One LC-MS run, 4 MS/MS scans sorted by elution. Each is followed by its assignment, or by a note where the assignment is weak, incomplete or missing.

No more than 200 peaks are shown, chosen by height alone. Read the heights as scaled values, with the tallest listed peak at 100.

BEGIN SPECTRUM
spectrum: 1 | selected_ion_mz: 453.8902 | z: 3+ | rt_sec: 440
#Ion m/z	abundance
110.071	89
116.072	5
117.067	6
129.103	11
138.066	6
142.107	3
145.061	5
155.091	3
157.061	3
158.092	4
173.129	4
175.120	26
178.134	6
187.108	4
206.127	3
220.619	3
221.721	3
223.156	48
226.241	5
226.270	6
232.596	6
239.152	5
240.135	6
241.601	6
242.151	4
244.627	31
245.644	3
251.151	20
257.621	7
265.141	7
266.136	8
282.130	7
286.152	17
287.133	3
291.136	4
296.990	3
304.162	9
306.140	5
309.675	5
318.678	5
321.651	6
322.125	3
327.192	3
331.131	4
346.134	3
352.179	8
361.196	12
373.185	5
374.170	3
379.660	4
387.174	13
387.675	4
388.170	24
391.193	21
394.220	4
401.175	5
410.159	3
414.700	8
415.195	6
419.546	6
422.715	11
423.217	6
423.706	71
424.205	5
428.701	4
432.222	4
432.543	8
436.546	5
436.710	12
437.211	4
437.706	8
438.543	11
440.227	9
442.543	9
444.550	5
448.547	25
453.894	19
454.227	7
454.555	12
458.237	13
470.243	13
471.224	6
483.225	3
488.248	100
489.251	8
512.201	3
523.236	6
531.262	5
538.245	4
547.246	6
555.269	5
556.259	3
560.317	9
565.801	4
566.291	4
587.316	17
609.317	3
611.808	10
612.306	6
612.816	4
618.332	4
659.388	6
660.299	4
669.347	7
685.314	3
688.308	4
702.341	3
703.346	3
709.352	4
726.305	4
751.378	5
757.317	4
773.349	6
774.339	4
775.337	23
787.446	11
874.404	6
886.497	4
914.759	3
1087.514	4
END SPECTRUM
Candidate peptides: {"HIQKEDVPSER with a sodium ion in place of a proton (+21.982 Da); the site is not settled": "probable, 90%"}
Species: Bos taurus
Peak identities:
| m/z | ion |
|---|---|
| 488.248 | y4 |
| 110.071 | Imm-H |
| 223.156 | a2 |
| 244.627 | y4^2 |
| 175.120 | y1 |
| 391.193 | y3 |
| 251.151 | b2 |
| 453.894 | parent^3 |
| 587.316 | y5 |
| 286.152 | y2-H2O |
| 470.243 | y4-H2O |
| 361.196 | b3-H2O |
| 436.710 | b7^2 |
| 611.808 | y10^2 |
| 304.162 | y2 |
| 489.251 | y4 M+1 |
| 454.227 | parent^3 M+1 |
| 612.306 | y10^2 M+1 |
| 471.224 | y4-NH3 |
| 773.349 | b6 |
| 555.269 | y9^2 |
| 373.185 | y3-H2O |
| 158.092 | y1-NH3 |
| 242.151 | internal IQ |
| 437.211 | b7^2 M+1 |
| 245.644 | b4-NH3^2 |
| 702.341 | y6 |
| 374.170 | y3-NH3 |
| 685.314 | y6-NH3 |
| 287.133 | y2-NH3 |

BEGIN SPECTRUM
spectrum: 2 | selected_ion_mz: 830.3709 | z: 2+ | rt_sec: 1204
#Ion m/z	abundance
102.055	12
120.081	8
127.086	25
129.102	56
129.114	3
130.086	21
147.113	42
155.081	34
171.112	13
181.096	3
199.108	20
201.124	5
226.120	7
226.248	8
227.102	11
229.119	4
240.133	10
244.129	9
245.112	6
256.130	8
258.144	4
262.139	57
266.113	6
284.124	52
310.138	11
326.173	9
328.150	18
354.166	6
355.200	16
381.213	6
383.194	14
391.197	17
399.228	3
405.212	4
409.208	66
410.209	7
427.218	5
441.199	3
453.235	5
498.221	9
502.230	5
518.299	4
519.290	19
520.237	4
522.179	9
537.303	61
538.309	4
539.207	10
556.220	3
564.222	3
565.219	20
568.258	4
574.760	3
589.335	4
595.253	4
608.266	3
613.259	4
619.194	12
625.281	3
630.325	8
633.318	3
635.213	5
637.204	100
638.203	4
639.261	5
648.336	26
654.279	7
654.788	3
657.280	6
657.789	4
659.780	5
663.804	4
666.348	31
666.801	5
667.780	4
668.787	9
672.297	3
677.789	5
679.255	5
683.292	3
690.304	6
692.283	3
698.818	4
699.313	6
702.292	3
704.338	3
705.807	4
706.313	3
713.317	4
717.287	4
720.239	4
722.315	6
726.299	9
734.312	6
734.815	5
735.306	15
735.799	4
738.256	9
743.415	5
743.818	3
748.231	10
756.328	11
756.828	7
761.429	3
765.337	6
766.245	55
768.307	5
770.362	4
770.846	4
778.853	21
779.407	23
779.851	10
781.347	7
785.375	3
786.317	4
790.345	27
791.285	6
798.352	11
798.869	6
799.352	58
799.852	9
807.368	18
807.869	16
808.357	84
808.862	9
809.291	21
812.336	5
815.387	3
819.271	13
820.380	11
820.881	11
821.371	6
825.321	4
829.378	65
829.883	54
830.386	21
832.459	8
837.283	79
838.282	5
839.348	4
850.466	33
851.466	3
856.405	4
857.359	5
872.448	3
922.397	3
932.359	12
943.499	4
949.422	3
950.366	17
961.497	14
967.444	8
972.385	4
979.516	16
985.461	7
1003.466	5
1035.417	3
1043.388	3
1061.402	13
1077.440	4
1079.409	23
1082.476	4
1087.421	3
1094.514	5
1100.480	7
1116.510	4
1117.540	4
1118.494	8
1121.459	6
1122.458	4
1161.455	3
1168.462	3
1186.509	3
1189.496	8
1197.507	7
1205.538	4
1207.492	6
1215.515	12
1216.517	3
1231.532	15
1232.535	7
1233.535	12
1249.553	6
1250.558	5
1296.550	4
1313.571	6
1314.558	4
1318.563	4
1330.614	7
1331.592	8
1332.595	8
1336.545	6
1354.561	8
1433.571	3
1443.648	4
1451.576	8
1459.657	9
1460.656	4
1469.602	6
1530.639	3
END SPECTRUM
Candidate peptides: {"TPEVDDEALEKFDK plus an aluminium ion in place of three protons (+23.958 Da), site not determined": "probable, 90%"}
Species: Bos taurus
Peak identities:
| m/z | ion |
|---|---|
| 409.208 | y3 |
| 537.303 | y4 |
| 262.139 | y2 |
| 129.102 | y1-H2O |
| 147.113 | y1 |
| 130.086 | y1-NH3 |
| 199.108 | b2 |
| 519.290 | y4-H2O |
| 328.150 | b3 |
| 391.197 | y3-H2O |
| 171.112 | a2 |
| 1215.515 | y10-H2O |
| 102.055 | Imm-E |
| 310.138 | b3-H2O |
| 244.129 | y2-H2O |
| 326.173 | internal PEV |
| 120.081 | Imm-F |
| 1332.595 | y11 |
| 1118.494 | y9 |
| 1100.480 | y9-H2O |
| 410.209 | y3 M+1 |
| 985.461 | y8-H2O |
| 690.304 | y5 |
| 722.315 | y12-H2O^2 |
| 245.112 | y2-NH3 |
| 821.371 | parent-H2O^2 |
| 666.801 | y11^2 |
| 857.359 | b8 |
| 768.307 | b7-H2O |
| 1003.466 | y8 |
| 427.218 | b4 |
| 639.261 | b6-H2O |
| 770.846 | y13-H2O^2 |
| 538.309 | y4 M+1 |
| 786.317 | b7 |
| 839.348 | b8-H2O |
| 785.375 | y6-H2O |
| 441.199 | internal PEVD |
| 1216.517 | y10-H2O M+1 |
| 181.096 | b2-H2O |
| 672.297 | y5-H2O |

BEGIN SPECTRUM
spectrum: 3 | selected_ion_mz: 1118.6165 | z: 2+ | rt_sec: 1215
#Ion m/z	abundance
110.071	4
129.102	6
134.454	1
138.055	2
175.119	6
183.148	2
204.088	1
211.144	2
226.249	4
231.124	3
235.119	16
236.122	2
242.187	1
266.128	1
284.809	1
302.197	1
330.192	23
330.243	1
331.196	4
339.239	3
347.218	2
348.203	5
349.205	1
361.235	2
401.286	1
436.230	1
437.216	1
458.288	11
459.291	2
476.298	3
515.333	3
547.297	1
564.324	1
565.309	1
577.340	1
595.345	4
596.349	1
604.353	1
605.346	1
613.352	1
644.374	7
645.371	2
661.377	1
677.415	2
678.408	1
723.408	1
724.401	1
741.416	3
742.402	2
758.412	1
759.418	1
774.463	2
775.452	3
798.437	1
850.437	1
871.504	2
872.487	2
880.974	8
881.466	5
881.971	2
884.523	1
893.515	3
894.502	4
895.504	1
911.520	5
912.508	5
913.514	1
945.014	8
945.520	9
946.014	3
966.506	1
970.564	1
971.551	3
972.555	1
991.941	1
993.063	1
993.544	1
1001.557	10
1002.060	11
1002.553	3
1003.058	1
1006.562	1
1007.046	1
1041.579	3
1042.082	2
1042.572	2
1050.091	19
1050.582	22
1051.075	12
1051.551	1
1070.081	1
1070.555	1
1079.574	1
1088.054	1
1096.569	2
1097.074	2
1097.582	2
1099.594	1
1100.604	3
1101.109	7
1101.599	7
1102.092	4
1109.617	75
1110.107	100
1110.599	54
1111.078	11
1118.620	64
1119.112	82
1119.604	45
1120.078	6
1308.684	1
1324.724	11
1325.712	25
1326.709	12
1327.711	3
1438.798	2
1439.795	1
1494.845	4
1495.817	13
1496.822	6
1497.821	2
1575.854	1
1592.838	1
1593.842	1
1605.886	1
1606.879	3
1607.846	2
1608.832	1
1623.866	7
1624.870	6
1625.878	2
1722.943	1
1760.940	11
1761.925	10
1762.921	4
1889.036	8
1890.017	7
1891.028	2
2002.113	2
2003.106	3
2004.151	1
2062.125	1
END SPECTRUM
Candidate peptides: {"HPIKHQGLPQEVLN[Deamidated]ENLLR": "possible, 50%", "HPIKHQGLPQ[Deamidated]EVLNENLLR": "unlikely, 35%"}
These differ only in where the modification sits.
Species: Bos taurus
Peak identities (top candidate):
| m/z | ion |
|---|---|
| 1119.112 | parent^2 M+1 |
| 1109.617 | parent-H2O^2 |
| 1118.620 | parent^2 |
| 1119.604 | parent^2 M+2 |
| 1325.712 | y11 |
| 330.192 | b3-H2O |
| 1050.091 | y18^2 |
| 235.119 | b2 |
| 1495.817 | y13 |
| 1326.709 | y11 M+1 |
| 458.288 | b4-H2O |
| 1760.940 | y15 |
| 1002.060 | y17^2 M+1 |
| 1001.557 | y17^2 |
| 945.520 | y16^2 M+1 |
| 1889.036 | y16 |
| 945.014 | y16^2 |
| 880.974 | y15^2 |
| 1623.866 | y14 |
| 644.374 | y5 |
| 175.119 | y1 |
| 1496.822 | y13 M+1 |
| 1624.870 | y14 M+1 |
| 348.203 | b3 |
| 911.520 | b8 |
| 595.345 | b5-H2O |
| 331.196 | b3-H2O M+1 |
| 110.071 | Imm-H |
| 894.502 | b8-NH3 |
| 741.416 | b6 |
| 1100.604 | y9 |
| 1002.553 | y17^2 M+2 |
| 515.333 | y4 |
| 893.515 | b8-H2O |
| 476.298 | b4 |
| 946.014 | y16^2 M+2 |
| 2003.106 | y17 M+1 |
| 1041.579 | y18-NH3^2 |
| 971.551 | y8 |
| 339.239 | internal PIK |
| 1327.711 | y11 M+2 |
| 1438.798 | y12 |
| 211.144 | internal PI |
| 459.291 | b4-H2O M+1 |
| 1042.082 | y18-NH3^2 M+1 |
| 2002.113 | y17 |
| 872.487 | y7 |
| 236.122 | b2 M+1 |
| 1625.878 | y14 M+2 |
| 645.371 | y5 M+1 |
| 1497.821 | y13 M+2 |
| 183.148 | internal PI-CO |
| 724.401 | b6-NH3 |
| 993.063 | y17-NH3^2 |
| 604.353 | internal PIKHQ |
| 723.408 | b6-H2O |
| 1592.838 | b14 |
| 401.286 | y3 |
| 895.504 | b8-NH3 M+1 |
| 1575.854 | b14-NH3 |
| 613.352 | b5 |
| 1003.058 | y17^2 M+3 |
| 596.349 | b5-H2O M+1 |
| 1593.842 | b14 M+1 |
| 349.205 | b3 M+1 |
| 242.187 | internal IK |
| 1308.684 | y11-NH3 |
| 798.437 | b7 |
| 1605.886 | y14-H2O |
| 1439.795 | y12 M+1 |
| 972.555 | y8 M+1 |
| 436.230 | internal HQGL |
| 966.506 | b17-NH3^2 |
| 2062.125 | b18 |
| 661.377 | internal PIKHQG |

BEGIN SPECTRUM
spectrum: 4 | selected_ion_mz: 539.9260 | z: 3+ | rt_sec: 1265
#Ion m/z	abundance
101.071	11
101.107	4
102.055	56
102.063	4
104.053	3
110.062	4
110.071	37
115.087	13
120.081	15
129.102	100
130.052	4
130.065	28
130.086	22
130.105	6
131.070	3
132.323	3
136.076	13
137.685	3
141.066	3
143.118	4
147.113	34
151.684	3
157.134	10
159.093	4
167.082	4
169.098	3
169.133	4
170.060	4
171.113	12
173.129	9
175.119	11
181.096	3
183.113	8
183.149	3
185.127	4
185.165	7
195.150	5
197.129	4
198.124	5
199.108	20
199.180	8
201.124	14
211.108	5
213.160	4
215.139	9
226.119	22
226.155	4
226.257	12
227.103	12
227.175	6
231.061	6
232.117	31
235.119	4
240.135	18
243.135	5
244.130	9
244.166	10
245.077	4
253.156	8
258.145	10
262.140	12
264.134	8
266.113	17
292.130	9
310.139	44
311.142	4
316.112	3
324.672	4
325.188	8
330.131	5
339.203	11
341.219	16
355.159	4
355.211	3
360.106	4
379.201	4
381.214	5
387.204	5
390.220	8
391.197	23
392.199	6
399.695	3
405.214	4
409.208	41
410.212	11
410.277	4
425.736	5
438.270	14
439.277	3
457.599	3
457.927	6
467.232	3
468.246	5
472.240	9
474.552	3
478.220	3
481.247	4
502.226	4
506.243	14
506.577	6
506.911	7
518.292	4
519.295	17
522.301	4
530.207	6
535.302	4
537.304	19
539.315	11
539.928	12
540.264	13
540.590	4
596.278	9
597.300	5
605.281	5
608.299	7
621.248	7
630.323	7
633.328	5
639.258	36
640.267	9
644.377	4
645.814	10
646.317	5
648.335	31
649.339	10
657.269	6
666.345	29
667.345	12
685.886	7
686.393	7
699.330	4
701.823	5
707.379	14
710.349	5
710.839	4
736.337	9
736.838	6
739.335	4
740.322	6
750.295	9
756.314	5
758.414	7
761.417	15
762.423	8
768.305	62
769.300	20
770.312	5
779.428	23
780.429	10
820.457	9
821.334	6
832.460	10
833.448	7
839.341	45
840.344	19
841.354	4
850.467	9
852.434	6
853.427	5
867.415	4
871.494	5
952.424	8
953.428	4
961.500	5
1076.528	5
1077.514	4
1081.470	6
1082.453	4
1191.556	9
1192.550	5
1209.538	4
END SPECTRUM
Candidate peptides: {"TPEVDDE[Dehydrated]ALEKFDK": "possible, 50%", "TPEVDD[Dehydrated]EALEKFDK": "unlikely, 30%", "TPEVD[Dehydrated]DEALEKFDK": "unlikely, 10%"}
These differ only in where the modification sits.
Species: Bos taurus
Peak identities (top candidate):
| m/z | ion |
|---|---|
| 129.102 | y1-H2O |
| 768.305 | b7 |
| 102.055 | Imm-E |
| 839.341 | b8 |
| 310.139 | b3-H2O |
| 409.208 | y3 |
| 639.258 | b6-H2O |
| 147.113 | y1 |
| 648.335 | y5-H2O |
| 666.345 | y5 |
| 391.197 | y3-H2O |
| 779.428 | y6 |
| 130.086 | y1-NH3 |
| 199.108 | b2 |
| 537.304 | y4 |
| 840.344 | b8 M+1 |
| 240.135 | internal EK-H2O |
| 519.295 | y4-H2O |
| 761.417 | y6-H2O |
| 120.081 | Imm-F |
| 506.243 | y13^3 |
| 540.264 | parent^3 M+1 |
| 539.928 | parent^3 |
| 171.113 | a2 |
| 667.345 | y5 M+1 |
| 227.103 | internal PE |
| 262.140 | y2 |
| 410.212 | y3 M+1 |
| 157.134 | internal AL-CO |
| 832.460 | y7-H2O |
| 645.814 | y11^2 |
| 780.429 | y6 M+1 |
| 649.339 | y5-H2O M+1 |
| 258.145 | internal EK |
| 244.130 | y2-H2O |
| 215.139 | internal LE-CO |
| 736.337 | b13^2 |
| 640.267 | b6-H2O M+1 |
| 596.278 | y10^2 |
| 1191.556 | y10 |
| 850.467 | y7 |
| 750.295 | b7-H2O |
| 390.220 | y6^2 |
| 952.424 | b9 |
| 762.423 | y6-H2O M+1 |
| 506.911 | y13^3 M+2 |
| 833.448 | y7-NH3 |
| 1081.470 | b10 |
| 392.199 | y3-H2O M+1 |
| 231.061 | internal DD |
| 506.577 | y13^3 M+1 |
| 657.269 | b6 |
| 736.838 | b13^2 M+1 |
| 821.334 | b8-H2O |
| 425.736 | y7^2 |
| 646.317 | y11^2 M+1 |
| 381.214 | y6-H2O^2 |
| 1192.550 | y10 M+1 |
| 243.135 | internal LE |
| 605.281 | b11^2 |
| 330.131 | internal VDD |
| 961.500 | y8 |
| 1076.528 | y9 |
| 387.204 | internal EKF-H2O |
| 701.823 | y12-NH3^2 |
| 311.142 | b3-H2O M+1 |
| 185.127 | internal AL |
| 841.354 | b8 M+2 |
| 481.247 | y8^2 |
| 953.428 | b9 M+1 |
| 405.214 | internal EKF |
| 324.672 | y5-H2O^2 |
| 101.107 | Imm-K |
| 181.096 | b2-H2O |

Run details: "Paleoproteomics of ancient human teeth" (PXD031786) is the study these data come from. Sample organism: Homo sapiens. Metaproteomes of ancient human teeth from historic sites were characterised by shotgun proteomics to identify human and microbial proteins and their origins. Several teeth were each analysed as multiple sub-samples, using an iterative database search strategy. Sample details: material: ancient tooth. Proteolysis was carried out with trypsin. Acquisition instrument: Orbitrap Exploris 480.